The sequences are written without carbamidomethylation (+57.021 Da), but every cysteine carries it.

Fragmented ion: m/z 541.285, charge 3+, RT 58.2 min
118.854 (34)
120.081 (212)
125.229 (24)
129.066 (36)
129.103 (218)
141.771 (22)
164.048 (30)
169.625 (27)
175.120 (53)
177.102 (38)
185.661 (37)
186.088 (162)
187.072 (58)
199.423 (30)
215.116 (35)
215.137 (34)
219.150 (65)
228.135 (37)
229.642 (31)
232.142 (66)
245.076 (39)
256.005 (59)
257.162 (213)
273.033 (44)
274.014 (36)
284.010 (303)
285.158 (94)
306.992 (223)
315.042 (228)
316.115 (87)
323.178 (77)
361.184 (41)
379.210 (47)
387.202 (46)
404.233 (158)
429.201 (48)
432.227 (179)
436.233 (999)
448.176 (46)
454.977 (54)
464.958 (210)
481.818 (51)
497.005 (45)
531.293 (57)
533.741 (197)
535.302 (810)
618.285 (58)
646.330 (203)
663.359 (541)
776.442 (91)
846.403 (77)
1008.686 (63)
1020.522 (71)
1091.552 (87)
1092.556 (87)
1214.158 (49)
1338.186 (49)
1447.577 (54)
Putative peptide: AGGVFVADEIQVGFGR [confident, 99%]
Chemical formula: C73H112N20O22 | Backbone bonds with an ion: 13 of 15 | Protein match: 5-phosphohydroxy-L-lysine phospho-lyase (PHYKPL, Q8IUZ5) | Neutral mass: 1620.833 Da | Order not fixed by the main ion series: A1-G2, D8-E9
Matched peaks:
120.081: F immonium
129.066: b2
175.120: y1
186.088: b3
187.072: internal AD
215.116: y2-NH3
228.135: internal QV
232.142: y2
245.076: internal DE
257.162: a4
285.158: b4
316.115: internal ADE
379.210: y3
404.233: a5
429.201: internal ADEI
432.227: b5
436.233: y4
531.293: b6
535.302: y5
646.330: y6-NH3
663.359: y6
776.442: y7
846.403: b9
1020.522: y9
1091.552: y10
1092.556: y10 iso1

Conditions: Sample source (organism): Homo sapiens. Protease used: trypsin. Fragmentation technique: HCD.